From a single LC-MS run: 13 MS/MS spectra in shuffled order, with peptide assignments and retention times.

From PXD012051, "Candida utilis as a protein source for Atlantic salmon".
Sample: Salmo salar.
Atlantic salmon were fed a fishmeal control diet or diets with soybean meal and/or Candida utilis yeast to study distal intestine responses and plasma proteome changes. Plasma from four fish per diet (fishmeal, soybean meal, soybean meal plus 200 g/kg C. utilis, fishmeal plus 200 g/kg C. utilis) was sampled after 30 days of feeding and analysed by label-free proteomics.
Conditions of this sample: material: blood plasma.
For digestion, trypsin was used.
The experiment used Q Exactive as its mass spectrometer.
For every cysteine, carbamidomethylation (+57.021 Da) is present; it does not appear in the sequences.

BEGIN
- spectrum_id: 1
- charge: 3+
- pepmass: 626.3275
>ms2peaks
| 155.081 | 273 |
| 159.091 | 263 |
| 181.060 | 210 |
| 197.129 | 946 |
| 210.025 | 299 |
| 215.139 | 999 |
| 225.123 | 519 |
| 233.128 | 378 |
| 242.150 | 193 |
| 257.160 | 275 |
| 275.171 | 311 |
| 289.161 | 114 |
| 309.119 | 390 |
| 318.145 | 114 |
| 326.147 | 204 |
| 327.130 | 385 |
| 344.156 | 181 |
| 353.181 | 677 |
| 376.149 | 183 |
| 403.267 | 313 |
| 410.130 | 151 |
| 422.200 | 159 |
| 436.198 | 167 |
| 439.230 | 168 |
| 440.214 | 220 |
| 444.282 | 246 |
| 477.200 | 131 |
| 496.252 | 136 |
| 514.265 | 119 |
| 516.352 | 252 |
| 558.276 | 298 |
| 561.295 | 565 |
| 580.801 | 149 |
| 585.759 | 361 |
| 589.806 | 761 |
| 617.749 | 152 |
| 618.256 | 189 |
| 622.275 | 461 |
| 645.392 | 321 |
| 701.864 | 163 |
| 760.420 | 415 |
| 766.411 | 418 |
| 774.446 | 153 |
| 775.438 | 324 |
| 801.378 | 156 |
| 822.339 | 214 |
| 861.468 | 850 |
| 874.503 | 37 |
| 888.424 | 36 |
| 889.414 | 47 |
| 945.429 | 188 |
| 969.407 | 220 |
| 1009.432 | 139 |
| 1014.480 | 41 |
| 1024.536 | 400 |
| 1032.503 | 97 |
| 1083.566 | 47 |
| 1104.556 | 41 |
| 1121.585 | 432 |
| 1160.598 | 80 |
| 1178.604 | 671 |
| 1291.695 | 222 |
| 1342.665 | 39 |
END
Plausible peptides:
#1 ELQSQLGPYTDELKQK [high]
What each peak is: y(2) at 275.171, y(3) at 403.267, y(4) at 516.352, y(5) at 645.392, y(6) at 760.420, y(7) at 861.468, y(8) at 1024.536, y(9) at 1121.585, y(9)^2 at 561.295, y(10) at 1178.604, y(10)^2 at 589.806, y(11) at 1291.695, y(2)-H2O at 257.160, y(9)-NH3 at 1104.556, y(10)-H2O at 1160.598, y(10)-H2O^2 at 580.801, y(12)-NH3^2 at 701.864, b(2)-H2O at 225.123, b(3)-H2O at 353.181, b(4)-H2O at 440.214, a(2) at 215.139, internal-GP at 155.081, internal-LQ at 242.150, internal-GPY at 318.145, internal-QSQ-H2O at 326.147, internal-QSQ at 344.156, internal-PYTD at 477.200
RT (min): 64.3

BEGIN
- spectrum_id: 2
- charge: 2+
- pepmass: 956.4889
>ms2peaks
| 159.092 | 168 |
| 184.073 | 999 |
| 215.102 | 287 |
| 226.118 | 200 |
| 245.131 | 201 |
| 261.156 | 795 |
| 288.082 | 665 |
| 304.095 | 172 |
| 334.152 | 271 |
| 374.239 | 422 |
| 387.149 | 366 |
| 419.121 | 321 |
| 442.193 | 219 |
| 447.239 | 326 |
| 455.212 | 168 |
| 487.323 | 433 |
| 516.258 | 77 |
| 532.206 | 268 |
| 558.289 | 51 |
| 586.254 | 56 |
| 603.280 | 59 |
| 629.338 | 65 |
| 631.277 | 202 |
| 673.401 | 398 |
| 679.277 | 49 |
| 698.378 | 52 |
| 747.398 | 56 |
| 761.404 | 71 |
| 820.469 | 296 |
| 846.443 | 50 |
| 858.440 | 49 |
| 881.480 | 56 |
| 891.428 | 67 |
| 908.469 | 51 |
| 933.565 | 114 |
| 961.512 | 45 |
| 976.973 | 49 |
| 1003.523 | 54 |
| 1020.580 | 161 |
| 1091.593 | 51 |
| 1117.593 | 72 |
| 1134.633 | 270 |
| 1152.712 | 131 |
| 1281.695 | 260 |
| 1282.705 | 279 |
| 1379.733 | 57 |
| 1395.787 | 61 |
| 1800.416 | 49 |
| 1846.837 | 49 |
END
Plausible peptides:
#1 VDGDMLFNSIFWLINK [high]
What each peak is: y(2) at 261.156, y(3) at 374.239, y(4) at 487.323, y(5) at 673.401, y(6) at 820.469, y(7) at 933.565, y(8) at 1020.580, y(9) at 1134.633, y(10) at 1281.695, b(2) at 215.102, b(4) at 387.149, b(6) at 631.277, y(9)-NH3 at 1117.593, a(6) at 603.280, internal-ML at 245.131, internal-DGD at 288.082, internal-GDM at 304.095, internal-FW at 334.152, internal-DGDM at 419.121, internal-IFW at 447.239, imm(W) at 159.092, y(10) M+1 at 1282.705
RT (min): 159.6

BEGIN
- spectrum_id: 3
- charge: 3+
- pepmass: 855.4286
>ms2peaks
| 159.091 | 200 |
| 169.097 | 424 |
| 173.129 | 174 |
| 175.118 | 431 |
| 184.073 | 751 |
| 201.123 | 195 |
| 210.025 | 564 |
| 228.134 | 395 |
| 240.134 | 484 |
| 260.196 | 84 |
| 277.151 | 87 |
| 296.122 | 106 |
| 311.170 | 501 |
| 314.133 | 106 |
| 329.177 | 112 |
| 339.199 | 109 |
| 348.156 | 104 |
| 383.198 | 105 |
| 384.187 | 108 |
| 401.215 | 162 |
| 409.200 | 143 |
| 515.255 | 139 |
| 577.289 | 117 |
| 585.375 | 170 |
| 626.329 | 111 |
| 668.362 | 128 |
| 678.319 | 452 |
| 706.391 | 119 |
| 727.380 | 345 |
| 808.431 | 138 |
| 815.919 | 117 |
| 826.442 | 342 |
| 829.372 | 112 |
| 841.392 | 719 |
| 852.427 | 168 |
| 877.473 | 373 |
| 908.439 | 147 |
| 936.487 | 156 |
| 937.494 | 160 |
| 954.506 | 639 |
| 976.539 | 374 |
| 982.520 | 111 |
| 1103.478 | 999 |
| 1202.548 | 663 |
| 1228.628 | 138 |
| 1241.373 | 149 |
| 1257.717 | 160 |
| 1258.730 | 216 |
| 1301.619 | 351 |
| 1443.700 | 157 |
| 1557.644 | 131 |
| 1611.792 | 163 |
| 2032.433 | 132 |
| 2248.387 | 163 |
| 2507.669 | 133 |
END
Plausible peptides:
#1 (pyro)-QISPM(ox)GLVQPAAAVVFDYYNPER [fairly high]
What each peak is: y(1) at 175.118, y(3) at 401.215, y(4) at 515.255, y(5) at 678.319, y(6) at 841.392, y(8) at 1103.478, y(9) at 1202.548, y(10) at 1301.619, y(12) at 1443.700, y(14) at 1611.792, b(4) at 409.200, y(3)-H2O at 383.198, y(3)-NH3 at 384.187, internal-PAA at 240.134, internal-PAAA at 311.170
RT (min): 138.3

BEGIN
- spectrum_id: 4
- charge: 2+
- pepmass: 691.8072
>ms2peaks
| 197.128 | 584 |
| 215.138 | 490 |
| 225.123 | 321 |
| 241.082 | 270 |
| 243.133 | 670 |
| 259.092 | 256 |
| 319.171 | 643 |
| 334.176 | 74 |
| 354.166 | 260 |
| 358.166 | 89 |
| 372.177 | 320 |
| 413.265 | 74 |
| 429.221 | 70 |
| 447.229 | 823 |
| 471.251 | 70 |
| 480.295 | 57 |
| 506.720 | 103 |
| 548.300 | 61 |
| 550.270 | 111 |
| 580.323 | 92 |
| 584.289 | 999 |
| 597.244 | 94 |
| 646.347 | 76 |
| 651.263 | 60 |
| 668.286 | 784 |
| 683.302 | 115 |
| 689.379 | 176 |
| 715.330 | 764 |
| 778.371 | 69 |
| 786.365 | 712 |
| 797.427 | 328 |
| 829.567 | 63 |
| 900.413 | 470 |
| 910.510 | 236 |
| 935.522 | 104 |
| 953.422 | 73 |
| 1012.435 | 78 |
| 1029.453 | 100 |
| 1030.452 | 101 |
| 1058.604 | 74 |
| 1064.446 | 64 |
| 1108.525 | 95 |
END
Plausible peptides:
#1 (pyro)-QIEENAMHQGSR [high]
What each peak is: y(3) at 319.171, y(4) at 447.229, y(5) at 584.289, y(6) at 715.330, y(6)^2 at 358.166, y(7) at 786.365, y(8) at 900.413, y(9) at 1029.453, b(2) at 225.123, b(3) at 354.166, b(5) at 597.244, b(6) at 668.286, b(9) at 1064.446, y(4)-H2O at 429.221, y(9)-NH3^2 at 506.720, b(6)-NH3 at 651.263, a(2) at 197.128, internal-IE-CO at 215.138, internal-EE-H2O at 241.082, internal-IE at 243.133, internal-EE at 259.092, internal-IEE at 372.177, y(9) M+1 at 1030.452
RT (min): 38.8

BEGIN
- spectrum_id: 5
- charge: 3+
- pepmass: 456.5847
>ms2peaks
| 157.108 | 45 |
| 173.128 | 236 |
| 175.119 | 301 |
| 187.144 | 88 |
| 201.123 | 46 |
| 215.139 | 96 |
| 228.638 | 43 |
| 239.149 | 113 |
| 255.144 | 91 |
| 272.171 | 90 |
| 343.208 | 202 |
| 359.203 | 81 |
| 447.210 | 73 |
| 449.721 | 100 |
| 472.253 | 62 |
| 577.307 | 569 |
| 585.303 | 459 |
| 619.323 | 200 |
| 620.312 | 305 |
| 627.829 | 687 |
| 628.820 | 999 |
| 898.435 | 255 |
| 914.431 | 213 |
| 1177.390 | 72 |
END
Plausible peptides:
#1 LTVRPSQGGEAPR [high]
What each peak is: y(1) at 175.119, y(2) at 272.171, y(3) at 343.208, y(4) at 472.253, y(9) at 898.435, y(9)^2 at 449.721, y(11)^2 at 577.307, y(12)^2 at 627.829, b(2) at 215.139, y(1)-H2O at 157.108, y(2)-NH3 at 255.144, a(2) at 187.144, internal-TV-CO at 173.128, internal-TV at 201.123
RT (min): 22.8

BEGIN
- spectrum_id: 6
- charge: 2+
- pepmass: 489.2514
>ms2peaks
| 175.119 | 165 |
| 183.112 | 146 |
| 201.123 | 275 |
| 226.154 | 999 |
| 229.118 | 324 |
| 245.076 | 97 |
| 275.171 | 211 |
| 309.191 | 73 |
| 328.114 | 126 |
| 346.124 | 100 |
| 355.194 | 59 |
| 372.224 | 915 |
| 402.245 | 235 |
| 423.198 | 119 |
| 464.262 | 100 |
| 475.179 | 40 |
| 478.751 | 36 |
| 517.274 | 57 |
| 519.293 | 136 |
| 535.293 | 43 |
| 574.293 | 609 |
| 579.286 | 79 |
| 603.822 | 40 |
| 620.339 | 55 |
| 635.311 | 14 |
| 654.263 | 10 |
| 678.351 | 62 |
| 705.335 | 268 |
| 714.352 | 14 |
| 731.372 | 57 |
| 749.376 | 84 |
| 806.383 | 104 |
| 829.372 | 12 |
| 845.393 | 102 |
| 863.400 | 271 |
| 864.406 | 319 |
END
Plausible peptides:
#1 IDETFPKQ [high]
What each peak is: y(2) at 275.171, y(3) at 372.224, y(4) at 519.293, y(5) at 620.339, y(6) at 749.376, y(7) at 864.406, b(2) at 229.118, y(3)-NH3 at 355.194, y(6)-H2O at 731.372, a(2) at 201.123, internal-DET-H2O at 328.114, internal-DET at 346.124
RT (min): 39.9

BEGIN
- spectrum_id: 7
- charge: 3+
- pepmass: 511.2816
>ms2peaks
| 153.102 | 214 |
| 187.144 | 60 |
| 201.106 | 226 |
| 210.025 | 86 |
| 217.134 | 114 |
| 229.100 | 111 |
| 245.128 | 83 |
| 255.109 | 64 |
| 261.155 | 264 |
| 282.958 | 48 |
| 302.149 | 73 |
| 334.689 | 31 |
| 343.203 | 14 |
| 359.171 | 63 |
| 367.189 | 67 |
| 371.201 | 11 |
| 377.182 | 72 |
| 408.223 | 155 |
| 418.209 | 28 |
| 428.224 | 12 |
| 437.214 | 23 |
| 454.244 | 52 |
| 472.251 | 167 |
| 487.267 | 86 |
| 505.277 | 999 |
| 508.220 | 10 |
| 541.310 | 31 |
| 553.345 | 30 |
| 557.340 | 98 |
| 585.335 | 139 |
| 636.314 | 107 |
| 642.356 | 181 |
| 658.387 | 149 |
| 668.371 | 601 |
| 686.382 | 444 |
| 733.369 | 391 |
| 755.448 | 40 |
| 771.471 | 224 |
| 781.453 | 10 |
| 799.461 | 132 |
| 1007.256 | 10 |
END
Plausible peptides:
#1 DRVTITIPMPFGGK [high]
What each peak is: y(3) at 261.155, y(4) at 408.223, y(5) at 505.277, y(6) at 636.314, y(7) at 733.369, y(7)^2 at 367.189, b(3) at 371.201, b(4) at 472.251, b(5) at 585.335, b(6) at 686.382, b(7) at 799.461, b(2)-NH3 at 255.109, b(4)-H2O at 454.244, b(6)-H2O at 668.371, b(6)-H2O^2 at 334.689, b(7)-H2O at 781.453, a(5) at 557.340, a(6) at 658.387, a(7) at 771.471, internal-PM-CO at 201.106, internal-PF-CO at 217.134, internal-PM at 229.100, internal-PF at 245.128, internal-PFG at 302.149, internal-PFGG at 359.171
RT (min): 96.0

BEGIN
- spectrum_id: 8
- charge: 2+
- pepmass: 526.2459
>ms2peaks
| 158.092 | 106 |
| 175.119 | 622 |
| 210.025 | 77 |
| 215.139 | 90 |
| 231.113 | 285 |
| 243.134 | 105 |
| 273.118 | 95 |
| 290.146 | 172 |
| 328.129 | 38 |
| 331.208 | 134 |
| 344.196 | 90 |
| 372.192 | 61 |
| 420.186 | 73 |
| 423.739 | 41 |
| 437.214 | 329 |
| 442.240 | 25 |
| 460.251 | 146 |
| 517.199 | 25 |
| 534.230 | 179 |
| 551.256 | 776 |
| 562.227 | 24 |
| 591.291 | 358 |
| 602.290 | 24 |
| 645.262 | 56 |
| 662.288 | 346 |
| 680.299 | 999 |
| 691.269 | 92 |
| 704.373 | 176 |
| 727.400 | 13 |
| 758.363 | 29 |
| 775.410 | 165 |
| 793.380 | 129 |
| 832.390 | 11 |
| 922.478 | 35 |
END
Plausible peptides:
#1 (pyro)-QFIENFDR [high]
What each peak is: y(1) at 175.119, y(2) at 290.146, y(3) at 437.214, y(4) at 551.256, y(5) at 680.299, y(6) at 793.380, b(3) at 372.192, y(1)-NH3 at 158.092, y(2)-NH3 at 273.118, y(3)-NH3 at 420.186, y(4)-NH3 at 534.230, y(5)-H2O at 662.288, a(2) at 231.113, a(3) at 344.196, internal-IE-CO at 215.139, internal-IE at 243.134
RT (min): 101.1

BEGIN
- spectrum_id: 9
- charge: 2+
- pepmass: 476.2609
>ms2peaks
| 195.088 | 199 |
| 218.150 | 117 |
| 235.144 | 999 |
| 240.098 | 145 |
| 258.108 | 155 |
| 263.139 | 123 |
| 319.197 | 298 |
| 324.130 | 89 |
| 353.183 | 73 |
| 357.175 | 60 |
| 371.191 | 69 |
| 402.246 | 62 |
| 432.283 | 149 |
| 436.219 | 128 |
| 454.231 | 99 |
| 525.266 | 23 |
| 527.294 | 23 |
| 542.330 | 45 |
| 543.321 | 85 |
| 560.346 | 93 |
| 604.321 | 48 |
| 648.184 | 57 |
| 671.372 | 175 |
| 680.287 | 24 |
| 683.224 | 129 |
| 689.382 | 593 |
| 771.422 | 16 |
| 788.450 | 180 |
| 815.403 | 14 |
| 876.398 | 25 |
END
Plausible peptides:
#1 YVEQLTAK [high]
What each peak is: y(2) at 218.150, y(3) at 319.197, y(4) at 432.283, y(6) at 689.382, y(7) at 788.450, b(2) at 263.139, y(5)-H2O at 542.330, y(6)-H2O at 671.372, y(7)-NH3 at 771.422, a(2) at 235.144, internal-EQ-H2O at 240.098, internal-EQ at 258.108, internal-EQL-H2O at 353.183, internal-VEQ at 357.175, internal-EQL at 371.191
RT (min): 32.8

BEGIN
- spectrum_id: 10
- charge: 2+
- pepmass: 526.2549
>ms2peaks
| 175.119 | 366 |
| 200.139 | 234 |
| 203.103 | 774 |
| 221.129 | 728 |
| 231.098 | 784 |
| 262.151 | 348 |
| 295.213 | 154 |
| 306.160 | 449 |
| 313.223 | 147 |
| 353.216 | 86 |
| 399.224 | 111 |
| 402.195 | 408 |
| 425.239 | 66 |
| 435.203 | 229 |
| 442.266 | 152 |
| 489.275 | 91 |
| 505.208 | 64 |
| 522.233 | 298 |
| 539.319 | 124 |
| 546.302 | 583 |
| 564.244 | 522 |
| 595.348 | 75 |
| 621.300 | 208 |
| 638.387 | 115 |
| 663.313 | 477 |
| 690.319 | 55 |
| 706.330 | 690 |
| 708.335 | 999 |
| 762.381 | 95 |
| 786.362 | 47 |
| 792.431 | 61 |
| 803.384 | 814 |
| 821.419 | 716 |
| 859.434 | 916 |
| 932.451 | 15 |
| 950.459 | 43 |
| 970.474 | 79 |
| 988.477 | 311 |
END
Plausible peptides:
#1 TEISVMESR [fairly high]
What each peak is: y(1) at 175.119, y(2) at 262.151, y(4) at 522.233, y(5) at 621.300, y(6) at 708.335, y(7) at 821.419, y(8) at 950.459, b(2) at 231.098, y(4)-NH3 at 505.208, y(6)-H2O at 690.319, y(8)-H2O at 932.451, a(2) at 203.103
RT (min): 43.7

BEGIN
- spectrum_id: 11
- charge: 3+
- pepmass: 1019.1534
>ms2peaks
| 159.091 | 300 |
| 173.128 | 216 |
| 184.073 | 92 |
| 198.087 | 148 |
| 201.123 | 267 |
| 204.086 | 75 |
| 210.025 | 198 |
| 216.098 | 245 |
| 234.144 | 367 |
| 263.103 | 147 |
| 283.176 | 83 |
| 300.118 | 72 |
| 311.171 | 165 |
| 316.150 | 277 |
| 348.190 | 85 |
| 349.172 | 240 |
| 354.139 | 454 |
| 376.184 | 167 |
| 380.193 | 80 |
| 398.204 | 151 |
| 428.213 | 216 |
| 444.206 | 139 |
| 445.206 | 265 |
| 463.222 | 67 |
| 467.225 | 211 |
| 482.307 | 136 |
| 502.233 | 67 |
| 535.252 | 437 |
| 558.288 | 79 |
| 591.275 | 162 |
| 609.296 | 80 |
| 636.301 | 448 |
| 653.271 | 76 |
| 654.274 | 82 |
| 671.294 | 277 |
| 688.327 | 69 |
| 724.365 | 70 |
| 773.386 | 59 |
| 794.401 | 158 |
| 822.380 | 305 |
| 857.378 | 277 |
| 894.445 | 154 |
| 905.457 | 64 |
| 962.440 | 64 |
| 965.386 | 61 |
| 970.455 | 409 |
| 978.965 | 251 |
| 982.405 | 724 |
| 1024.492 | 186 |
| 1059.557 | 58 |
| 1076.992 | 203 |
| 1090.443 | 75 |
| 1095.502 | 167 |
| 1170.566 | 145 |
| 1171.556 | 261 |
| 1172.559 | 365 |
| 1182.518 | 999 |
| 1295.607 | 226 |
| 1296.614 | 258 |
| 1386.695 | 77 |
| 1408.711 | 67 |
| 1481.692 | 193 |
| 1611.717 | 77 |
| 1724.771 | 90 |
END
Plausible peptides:
#1 GASLDFISLPDSKNEWISICWTWDSK [high]
What each peak is: y(2) at 234.144, y(3) at 349.172, y(4) at 535.252, y(5) at 636.301, y(6) at 822.380, y(7) at 982.405, y(8) at 1095.502, y(9) at 1182.518, y(10) at 1295.607, y(11) at 1481.692, y(13) at 1724.771, y(15)^2 at 970.455, b(3) at 216.098, b(5) at 444.206, b(6) at 591.275, y(7)-NH3 at 965.386, b(3)-H2O at 198.087, b(4)-H2O at 311.171, b(8)-H2O at 773.386, internal-SL-CO at 173.128, internal-SL at 201.123, internal-DF at 263.103, internal-PDS at 300.118, internal-SLD at 316.150, internal-FIS at 348.190, internal-LDF at 376.184, internal-PDSK at 428.213, internal-DSKN at 445.206, internal-SLDF at 463.222, imm(W) at 159.091, y(10) M+1 at 1296.614
RT (min): 135.6

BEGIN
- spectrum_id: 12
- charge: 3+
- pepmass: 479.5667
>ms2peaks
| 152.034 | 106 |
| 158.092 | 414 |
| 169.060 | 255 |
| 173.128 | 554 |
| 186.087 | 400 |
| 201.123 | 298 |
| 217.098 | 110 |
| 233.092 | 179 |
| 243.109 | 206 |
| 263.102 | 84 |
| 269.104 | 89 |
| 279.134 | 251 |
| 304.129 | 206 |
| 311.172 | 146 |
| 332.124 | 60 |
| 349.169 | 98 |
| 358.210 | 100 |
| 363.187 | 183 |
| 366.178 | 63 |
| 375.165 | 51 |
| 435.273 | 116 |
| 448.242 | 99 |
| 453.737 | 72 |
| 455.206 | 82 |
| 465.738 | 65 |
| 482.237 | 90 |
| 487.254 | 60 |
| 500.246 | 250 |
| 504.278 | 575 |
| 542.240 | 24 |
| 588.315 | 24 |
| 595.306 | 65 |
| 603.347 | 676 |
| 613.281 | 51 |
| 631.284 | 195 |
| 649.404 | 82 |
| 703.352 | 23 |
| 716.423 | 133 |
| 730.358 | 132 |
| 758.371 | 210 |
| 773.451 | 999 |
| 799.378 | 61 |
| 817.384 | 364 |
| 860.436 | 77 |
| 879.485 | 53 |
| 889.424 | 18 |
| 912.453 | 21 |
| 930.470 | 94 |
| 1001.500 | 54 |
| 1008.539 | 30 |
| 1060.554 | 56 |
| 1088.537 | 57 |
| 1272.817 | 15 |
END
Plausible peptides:
#1 NAYSALSVMHSEK [high]
What each peak is: y(3) at 363.187, y(4) at 500.246, y(5) at 631.284, y(6) at 730.358, y(7) at 817.384, y(8) at 930.470, y(8)^2 at 465.738, y(9) at 1001.500, y(10) at 1088.537, b(2) at 186.087, y(4)-H2O at 482.237, y(5)-H2O at 613.281, y(7)-H2O at 799.378, y(8)-H2O at 912.453, b(2)-NH3 at 169.060, b(3)-NH3 at 332.124, a(2) at 158.092, internal-SVMH at 455.206
Looks chimeric with: GQGLVSLER/2 at m/z 479.77, with b(3) at 243.109, y(4) at 504.278, y(5) at 603.347, y(6) at 716.423, y(7) at 773.451
RT (min): 48.1

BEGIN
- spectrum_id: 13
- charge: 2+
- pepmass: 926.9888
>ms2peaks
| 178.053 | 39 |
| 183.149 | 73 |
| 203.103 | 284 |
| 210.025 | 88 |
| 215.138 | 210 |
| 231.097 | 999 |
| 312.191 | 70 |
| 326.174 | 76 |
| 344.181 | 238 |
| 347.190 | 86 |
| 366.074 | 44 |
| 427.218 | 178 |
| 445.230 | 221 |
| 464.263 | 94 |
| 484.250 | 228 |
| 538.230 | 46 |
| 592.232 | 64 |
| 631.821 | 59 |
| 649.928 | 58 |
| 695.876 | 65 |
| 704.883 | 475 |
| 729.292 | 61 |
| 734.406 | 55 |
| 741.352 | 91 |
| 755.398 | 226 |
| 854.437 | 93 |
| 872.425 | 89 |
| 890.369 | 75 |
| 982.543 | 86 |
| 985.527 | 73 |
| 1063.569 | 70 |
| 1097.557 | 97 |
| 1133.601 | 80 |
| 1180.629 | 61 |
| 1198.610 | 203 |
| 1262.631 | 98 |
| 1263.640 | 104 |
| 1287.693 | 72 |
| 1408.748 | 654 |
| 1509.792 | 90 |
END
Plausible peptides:
#1 TEITPLTDKIQEHAEK [high]
What each peak is: y(3) at 347.190, y(4) at 484.250, y(6) at 741.352, y(7) at 854.437, y(8) at 982.543, y(9) at 1097.557, y(10) at 1198.610, y(12) at 1408.748, y(12)^2 at 704.883, y(13) at 1509.792, y(13)^2 at 755.398, b(2) at 231.097, b(3) at 344.181, b(4) at 445.230, y(12)-H2O^2 at 695.876, b(3)-H2O at 326.174, b(4)-H2O at 427.218, a(2) at 203.103, internal-IT at 215.138, internal-ITP at 312.191
RT (min): 47.4